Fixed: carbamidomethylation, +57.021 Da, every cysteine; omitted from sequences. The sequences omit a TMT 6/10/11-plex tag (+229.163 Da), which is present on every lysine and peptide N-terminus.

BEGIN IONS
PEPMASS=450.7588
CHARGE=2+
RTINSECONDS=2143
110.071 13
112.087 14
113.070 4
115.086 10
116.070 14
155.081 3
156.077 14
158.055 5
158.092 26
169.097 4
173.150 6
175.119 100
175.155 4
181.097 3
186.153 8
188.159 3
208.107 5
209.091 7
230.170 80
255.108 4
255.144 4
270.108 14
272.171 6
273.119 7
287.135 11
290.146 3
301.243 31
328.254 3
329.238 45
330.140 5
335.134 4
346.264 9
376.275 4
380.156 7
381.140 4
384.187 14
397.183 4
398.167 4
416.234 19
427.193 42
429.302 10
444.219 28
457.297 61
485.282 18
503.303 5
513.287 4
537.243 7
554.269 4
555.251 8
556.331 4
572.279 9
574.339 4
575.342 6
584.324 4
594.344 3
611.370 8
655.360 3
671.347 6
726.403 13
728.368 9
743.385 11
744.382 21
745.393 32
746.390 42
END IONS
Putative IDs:
  EGPAAAR (confidence 50%)
  AN[Deamidated]PAAAR (confidence 10%)
More than one sequence is compatible with the scan.
Neutral mass: 899.503 Da
Explained peaks (first sequence): 175.119 is y_1 | 230.170 is tag ion | 158.092 is y_1-NH3 | 416.234 is b_2 | 485.282 is y_5 | 112.087 is imm(R-NH3) | 726.403 is b_6 | 584.324 is b_4 | 513.287 is b_3 | 556.331 is a_4 | 655.360 is b_5

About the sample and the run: The sample derives from Homo sapiens. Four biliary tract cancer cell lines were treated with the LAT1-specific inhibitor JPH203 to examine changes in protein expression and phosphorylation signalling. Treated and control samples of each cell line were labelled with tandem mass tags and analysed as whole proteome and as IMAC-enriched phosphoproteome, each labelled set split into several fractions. Experimental condition: strain: HuCCT1; material: biliary tract cancer cells; extract: whole proteome. enzyme=trypsin. MS/MS acquired on Q Exactive.